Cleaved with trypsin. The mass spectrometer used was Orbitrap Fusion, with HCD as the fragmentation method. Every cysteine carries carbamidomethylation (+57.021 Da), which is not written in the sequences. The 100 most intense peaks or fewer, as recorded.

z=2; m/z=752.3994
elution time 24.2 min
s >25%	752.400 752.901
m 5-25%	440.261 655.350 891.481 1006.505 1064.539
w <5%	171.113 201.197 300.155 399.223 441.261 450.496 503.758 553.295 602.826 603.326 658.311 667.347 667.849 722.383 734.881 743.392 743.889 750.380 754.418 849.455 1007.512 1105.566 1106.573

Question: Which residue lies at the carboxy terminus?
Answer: R, that is, arginine.

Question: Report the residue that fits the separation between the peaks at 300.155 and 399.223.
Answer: The difference is 99.068, which corresponds to valine (V), residue mass 99.068.

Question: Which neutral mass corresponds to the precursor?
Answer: M = (m/z − 1.00728) × 2 = 1502.784 Da.

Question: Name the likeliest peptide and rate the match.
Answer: GIEVVDHVTNPPAR - 99%

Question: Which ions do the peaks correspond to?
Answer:
m/z 171.113: b2
m/z 300.155: b3
m/z 399.223: b4
m/z 440.261: y4
m/z 441.261: y4 M+1
m/z 503.758: y9(2+)
m/z 553.295: y10(2+)
m/z 602.826: y11(2+)
m/z 603.326: y11(2+) M+1
m/z 655.350: y6
m/z 667.347: y12(2+)
m/z 667.849: y12(2+) M+1
m/z 722.383: a7
m/z 743.392: precursor-H2O(2+)
m/z 743.889: precursor-NH3(2+)
m/z 750.380: b7
m/z 752.400: precursor(2+)
m/z 752.901: precursor(2+) M+1
m/z 754.418: y7
m/z 849.455: b8
m/z 891.481: y8
m/z 1006.505: y9
m/z 1007.512: y9 M+1
m/z 1064.539: b10
m/z 1105.566: y10
m/z 1106.573: y10 M+1

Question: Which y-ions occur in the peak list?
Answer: y4, y6, y7, y8, y9, y10, y11 and y12.

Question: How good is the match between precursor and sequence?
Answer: Calculated m/z 752.3993 implies an error of +0.1 ppm.